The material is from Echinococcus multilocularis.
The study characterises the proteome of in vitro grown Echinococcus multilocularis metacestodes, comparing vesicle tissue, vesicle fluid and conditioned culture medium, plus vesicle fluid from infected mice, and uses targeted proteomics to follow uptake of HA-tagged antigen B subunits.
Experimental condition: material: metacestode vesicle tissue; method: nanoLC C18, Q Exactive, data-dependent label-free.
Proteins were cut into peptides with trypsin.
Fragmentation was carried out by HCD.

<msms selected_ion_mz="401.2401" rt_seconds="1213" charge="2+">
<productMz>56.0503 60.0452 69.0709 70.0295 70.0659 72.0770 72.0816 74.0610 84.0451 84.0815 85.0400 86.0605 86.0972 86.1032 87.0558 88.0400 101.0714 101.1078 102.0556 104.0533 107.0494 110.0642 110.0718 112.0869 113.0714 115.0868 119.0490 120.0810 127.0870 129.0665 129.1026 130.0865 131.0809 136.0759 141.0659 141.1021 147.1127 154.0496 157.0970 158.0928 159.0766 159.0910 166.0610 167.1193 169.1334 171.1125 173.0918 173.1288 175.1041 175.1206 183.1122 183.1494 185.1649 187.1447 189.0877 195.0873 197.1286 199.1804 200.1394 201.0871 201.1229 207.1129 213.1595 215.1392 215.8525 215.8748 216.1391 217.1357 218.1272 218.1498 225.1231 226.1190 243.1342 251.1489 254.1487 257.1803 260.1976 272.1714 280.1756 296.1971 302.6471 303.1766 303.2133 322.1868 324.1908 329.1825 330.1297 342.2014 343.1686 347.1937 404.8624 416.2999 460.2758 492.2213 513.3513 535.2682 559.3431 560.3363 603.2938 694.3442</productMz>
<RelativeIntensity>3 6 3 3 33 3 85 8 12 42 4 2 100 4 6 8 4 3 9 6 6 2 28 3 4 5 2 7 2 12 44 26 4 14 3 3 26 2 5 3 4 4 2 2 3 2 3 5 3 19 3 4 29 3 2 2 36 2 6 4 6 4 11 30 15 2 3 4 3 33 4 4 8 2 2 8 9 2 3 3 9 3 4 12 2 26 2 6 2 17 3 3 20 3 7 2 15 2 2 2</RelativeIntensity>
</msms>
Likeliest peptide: EIVIEAK, almost certain, 99%
Mods: none; Elemental formula: C36H64N8O12; Matched intensity: 58%; Backbone bonds with an ion: 5 of 6; Protein match: Adenylyl cyclase-associated protein (EmuJ_000897100, A0A068YG57); Location: 319-325; Species: Echinococcus multilocularis; Order taken from the database: E1-I2
Fragment assignments:
  86.0972 imm. L/I
  72.0816 imm. V
  129.1026 y1-H2O
  84.0815 imm. K-NH3
  218.1498 y2
  215.1392 a2
  185.1649 int IV-CO
  329.1825 y3-H2O
  130.0865 y1-NH3
  147.1127 y1
  460.2758 y4
  347.1937 y3
  559.3431 y5
  84.0451 imm. E-H2O
  213.1595 int IV
  102.0556 a1
  243.1342 b2
  201.1229 y2-NH3
  342.2014 b3
  200.1394 y2-H2O
  225.1231 b2-H2O
  201.0871 int EA
  173.0918 int EA-CO
  101.1078 imm. K
  280.1756 y5++
  324.1908 b3-H2O